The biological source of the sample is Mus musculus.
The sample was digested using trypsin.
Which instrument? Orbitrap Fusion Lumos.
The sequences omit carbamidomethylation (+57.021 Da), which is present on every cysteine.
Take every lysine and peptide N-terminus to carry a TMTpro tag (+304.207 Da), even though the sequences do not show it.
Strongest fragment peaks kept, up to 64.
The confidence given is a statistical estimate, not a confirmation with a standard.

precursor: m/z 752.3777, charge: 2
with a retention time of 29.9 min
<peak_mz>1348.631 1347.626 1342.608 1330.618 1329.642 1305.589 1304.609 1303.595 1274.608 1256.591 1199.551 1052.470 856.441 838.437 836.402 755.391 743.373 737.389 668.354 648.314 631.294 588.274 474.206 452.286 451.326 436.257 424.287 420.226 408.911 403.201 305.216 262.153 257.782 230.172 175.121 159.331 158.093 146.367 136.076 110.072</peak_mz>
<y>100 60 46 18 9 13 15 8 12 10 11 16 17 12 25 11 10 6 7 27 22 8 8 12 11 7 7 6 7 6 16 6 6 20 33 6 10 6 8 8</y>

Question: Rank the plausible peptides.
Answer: FSESTPMGTSR (99%)

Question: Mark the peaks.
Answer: 175.121 (y1) | 648.314 (y6) | 836.402 (y8) | 631.294 (y6-NH3) | 856.441 (b5) | 1052.470 (y10) | 305.216 (intact tag) | 452.286 (b1) | 838.437 (b5-H2O) | 755.391 (b4) | 743.373 (precursor-H2O 2+) | 158.093 (y1-NH3) | 1329.642 (b10) | 474.206 (int(PMGTS)) | 668.354 (b3) | 424.287 (a1) | 403.201 (y4-NH3) | 420.226 (y4) | 737.389 (b4-H2O) | 262.153 (y2)